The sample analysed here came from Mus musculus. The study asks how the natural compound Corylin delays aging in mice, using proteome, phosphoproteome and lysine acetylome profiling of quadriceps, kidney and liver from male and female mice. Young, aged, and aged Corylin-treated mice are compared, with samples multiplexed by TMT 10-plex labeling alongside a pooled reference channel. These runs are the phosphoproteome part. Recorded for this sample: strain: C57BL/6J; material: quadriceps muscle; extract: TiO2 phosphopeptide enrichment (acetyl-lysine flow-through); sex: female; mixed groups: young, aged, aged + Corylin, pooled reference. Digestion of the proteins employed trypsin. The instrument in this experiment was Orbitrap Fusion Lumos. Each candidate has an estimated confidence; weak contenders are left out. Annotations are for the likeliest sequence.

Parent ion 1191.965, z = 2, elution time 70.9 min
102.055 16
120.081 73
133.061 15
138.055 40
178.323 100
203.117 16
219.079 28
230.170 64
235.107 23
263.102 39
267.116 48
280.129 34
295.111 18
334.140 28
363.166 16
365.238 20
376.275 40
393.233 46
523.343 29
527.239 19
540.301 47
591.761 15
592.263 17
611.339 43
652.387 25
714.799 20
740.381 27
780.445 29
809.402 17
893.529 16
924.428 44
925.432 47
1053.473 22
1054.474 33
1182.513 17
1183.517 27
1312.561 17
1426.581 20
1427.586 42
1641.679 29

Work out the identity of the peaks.
| m/z | ion |
|---|---|
| 133.06 | y1 +N |
| 280.13 | y2 +F |
| 393.23 | b1 +[TMT6plex]-Y |
| 540.30 | b2 +F |
| 611.34 | b3 +A |
| 740.38 | b4 +E |
| 263.10 | y2-NH3 |
| 363.17 | y3-CH4SO |
| 809.40 | b5-H3PO4 |
| 924.43 | b6-H3PO4 |
| 1053.47 | b7-H3PO4 |
| 1182.51 | b8-H3PO4 |
| 1426.58 | b10-H3PO4 |
| 365.24 | a1 |
| 334.14 | int. DFA |
| 102.06 | imm(E) |
| 120.08 | imm(F) |
| 230.17 | cleaved tag |
| 925.43 | b6-H3PO4 isotope |

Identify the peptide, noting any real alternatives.
[TMT6plex]-YFAES[Phospho]DEEEDVDFAM[Oxidation]FN (confidence 0.99)

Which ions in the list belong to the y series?
y1 and y2.